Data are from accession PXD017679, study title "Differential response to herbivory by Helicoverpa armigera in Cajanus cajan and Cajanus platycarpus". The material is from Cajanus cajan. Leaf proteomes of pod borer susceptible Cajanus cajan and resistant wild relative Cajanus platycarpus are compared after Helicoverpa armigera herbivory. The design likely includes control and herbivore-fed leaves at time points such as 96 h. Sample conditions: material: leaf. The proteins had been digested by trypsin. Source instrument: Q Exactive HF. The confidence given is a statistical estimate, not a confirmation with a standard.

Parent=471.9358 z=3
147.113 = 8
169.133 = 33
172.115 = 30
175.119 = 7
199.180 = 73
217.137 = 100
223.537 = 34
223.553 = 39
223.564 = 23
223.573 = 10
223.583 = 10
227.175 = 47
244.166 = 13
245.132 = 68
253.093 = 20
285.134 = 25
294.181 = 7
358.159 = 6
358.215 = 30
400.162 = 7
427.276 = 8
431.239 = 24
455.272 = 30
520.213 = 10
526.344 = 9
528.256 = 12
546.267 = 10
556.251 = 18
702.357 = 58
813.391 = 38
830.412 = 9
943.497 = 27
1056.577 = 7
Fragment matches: 147.113 is y1+, 294.181 is y2+, 431.239 is y3+, 546.267 is y4+, 702.357 is y6+, 830.412 is y7+, 943.497 is y8+, 1056.577 is y9+, 227.175 is b2+, 358.215 is b3+, 528.256 is y4-H2O+, 813.391 is y7-NH3+, 199.180 is a2+, 217.137 is int LM-CO, 245.132 is int LM, 253.093 is int DH, 285.134 is int HF, 400.162 is int DHF
Likeliest peptide: ILMLLQGVDHFK
Chance of being right: 99%
Mods: none
Calculated mass: 1412.7850 Da
Matched intensity: 67%
Cleavages seen: 9 of 11
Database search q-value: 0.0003